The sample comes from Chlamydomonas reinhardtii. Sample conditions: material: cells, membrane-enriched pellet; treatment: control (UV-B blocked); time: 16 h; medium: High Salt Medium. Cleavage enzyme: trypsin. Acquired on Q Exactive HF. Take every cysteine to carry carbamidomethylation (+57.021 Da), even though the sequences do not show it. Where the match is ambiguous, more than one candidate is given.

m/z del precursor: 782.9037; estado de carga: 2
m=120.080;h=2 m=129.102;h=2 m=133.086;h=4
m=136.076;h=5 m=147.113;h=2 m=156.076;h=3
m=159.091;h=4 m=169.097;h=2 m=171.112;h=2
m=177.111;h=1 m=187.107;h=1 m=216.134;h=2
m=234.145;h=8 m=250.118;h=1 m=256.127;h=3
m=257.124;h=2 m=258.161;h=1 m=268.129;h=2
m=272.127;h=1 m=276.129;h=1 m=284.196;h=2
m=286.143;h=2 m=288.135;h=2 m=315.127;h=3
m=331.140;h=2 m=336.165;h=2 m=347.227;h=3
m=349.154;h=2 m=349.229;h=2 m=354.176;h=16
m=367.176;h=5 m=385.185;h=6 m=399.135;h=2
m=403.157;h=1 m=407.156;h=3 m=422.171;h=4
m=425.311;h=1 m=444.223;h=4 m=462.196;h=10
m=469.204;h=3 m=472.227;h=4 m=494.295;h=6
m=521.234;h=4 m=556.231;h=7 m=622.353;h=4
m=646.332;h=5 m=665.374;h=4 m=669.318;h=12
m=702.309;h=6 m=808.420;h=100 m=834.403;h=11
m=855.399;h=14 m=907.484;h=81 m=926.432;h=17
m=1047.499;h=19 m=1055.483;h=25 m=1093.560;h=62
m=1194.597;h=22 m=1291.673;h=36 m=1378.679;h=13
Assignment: VSSPTWVGEQFISK
Confidence in the match: secure
Mods: none
Elemental formula: C72H109N17O22
Explained intensity: 67%
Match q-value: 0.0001
Precursor neutral mass: 1563.793 Da
Fragment ions:
  147.11 y1
  234.15 y2
  347.23 y3
  494.30 y4
  622.35 y5
  808.42 y7
  907.48 y8
  1093.56 y9
  1194.60 y10
  1291.67 y11
  646.33 y11++
  1378.68 y12
  187.11 b2
  129.10 y1-H2O
  216.13 y2-H2O
  169.10 b2-H2O
  256.13 b3-H2O
  288.14 int(TW)
  315.13 int(GEQ)
  367.18 int(PTW-H2O)
  385.19 int(PTW)
  444.22 int(TWVG)
  462.20 int(GEQF)
  120.08 immonium F
  159.09 immonium W